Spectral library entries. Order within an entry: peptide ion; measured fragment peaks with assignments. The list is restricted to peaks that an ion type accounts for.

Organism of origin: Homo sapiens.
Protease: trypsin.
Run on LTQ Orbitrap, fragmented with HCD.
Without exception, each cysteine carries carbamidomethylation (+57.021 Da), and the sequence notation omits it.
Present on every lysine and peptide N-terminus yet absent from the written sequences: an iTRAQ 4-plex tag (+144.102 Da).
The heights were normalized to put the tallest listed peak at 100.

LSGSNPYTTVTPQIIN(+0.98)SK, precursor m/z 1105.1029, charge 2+
136.0748=4 imm. Y
198.1233=2 int(PQ-CO)
226.1180=6 int(PQ)
258.1954=2 b1
291.2163=13 y1
360.2392=4 y2-H2O
378.2491=100 y2
402.2470=4 b3
461.2857=3 a4
471.2708=8 b4-H2O
476.2504=3 y3-NH3
489.2822=5 b4
493.2762=21 y3
575.3275=2 a5
585.3140=5 b5-H2O
586.3051=2 b5-NH3
603.3234=26 b5
606.3627=4 y4
700.3763=4 b6
719.4456=3 y5
Est. probability: 99%

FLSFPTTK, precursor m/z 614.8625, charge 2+
120.0806=9 imm. F
145.1091=31 intact tag
264.1824=5 a1
274.1878=2 y1-NH3
291.2144=43 y1
292.1772=9 b1
374.2519=6 y2-H2O
377.2658=1 a2
392.2620=36 y2
405.2609=6 b2
464.2979=5 a3
474.2823=46 b3-H2O
492.2924=10 b3
493.3094=14 y3
572.3519=11 y4-H2O
590.3619=100 y4
605.8569=5 prec-H2O++
611.3680=7 a4
621.3506=17 b4-H2O
639.3612=4 b4
719.4207=1 y5-H2O
737.4302=16 y5
806.4549=1 y6-H2O
824.4625=12 y6
937.5472=5 y7
Est. probability: 99%

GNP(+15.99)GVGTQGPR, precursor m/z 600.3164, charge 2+
127.0860=8 int(GP-CO)
143.0816=21 int(P(+15.99)G-CO)
145.1086=21 intact tag
155.0807=9 int(GP)
158.0918=12 y1-NH3
171.0767=14 int(P(+15.99)G)
174.1344=30 a1
175.1191=25 y1
202.1315=51 b1
255.1440=8 y2-NH3
288.1801=45 a2
312.1662=14 y3-NH3
316.1754=72 b2
329.1936=24 y3
401.2232=8 a3
429.2224=31 b3
439.2382=7 y4-H2O
440.2241=11 y4-NH3
442.7318=11 y9++
457.2520=22 y4
458.2498=7 a4
486.2432=68 b4
557.3182=34 a5
558.3009=12 y5
585.3141=43 b5
591.3121=27 prec-H2O++
591.8085=31 prec-NH3++
598.2953=9 y6-NH3
615.3207=100 y6
642.3298=12 b6
714.3884=34 y7
771.4132=32 y8
884.4588=90 y9
998.4995=15 y10
Est. probability: 90%

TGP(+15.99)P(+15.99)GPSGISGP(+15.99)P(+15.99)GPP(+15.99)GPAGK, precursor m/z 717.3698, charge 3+
127.0864=5 int(GP-CO)
141.1020=3 int(PA-CO)
143.0813=9 int(GP(+15.99)-CO)
145.1086=6 intact tag
155.0814=6 int(GP)
169.0970=2 int(PA)
171.0763=12 int(GP(+15.99))
199.1076=4 int(P(+15.99)P(+15.99)-CO)
211.1077=4 int(PP(+15.99))
218.1618=2 a1
227.1024=12 int(P(+15.99)P(+15.99))
246.1566=2 b1
258.6665=10 y4++
268.1291=4 int(P(+15.99)GP)
284.1237=6 int(GP(+15.99)P(+15.99))
287.1770=2 y5++
291.2148=10 y1
303.1795=2 b2
339.1661=2 int(P(+15.99)GPA)
341.1448=3 int(GP(+15.99)P(+15.99)G)
343.7010=17 y6++
348.2363=27 y2
381.1759=4 int(P(+15.99)P(+15.99)GP)
392.2275=54 y7++
398.2179=2 b3-H2O
416.2267=2 b3
419.2737=12 y3
420.7379=5 y8++
438.1981=3 int(P(+15.99)GPP(+15.99)G)
477.2613=11 y9++
493.2403=3 int(PP(+15.99)GPAG)
516.3262=32 y4
525.2300=3 int(P(+15.99)P(+15.99)GPSG)
529.2741=5 b4
533.7858=100 y10++
551.2443=2 int(P(+15.99)P(+15.99)GPP(+15.99)G)
558.3011=3 a5
562.2962=10 y11++
568.2828=2 b5-H2O
573.3475=22 y5
586.2951=35 b5
686.3954=55 y6
752.3695=4 b7-H2O
770.3806=5 b7
783.4476=24 y7
809.3901=7 b8-H2O
827.4014=14 b8
840.4689=9 y8
922.4694=2 b9-H2O
940.4844=2 b9
953.5189=4 y9
1084.5375=2 b11
Est. probability: 90%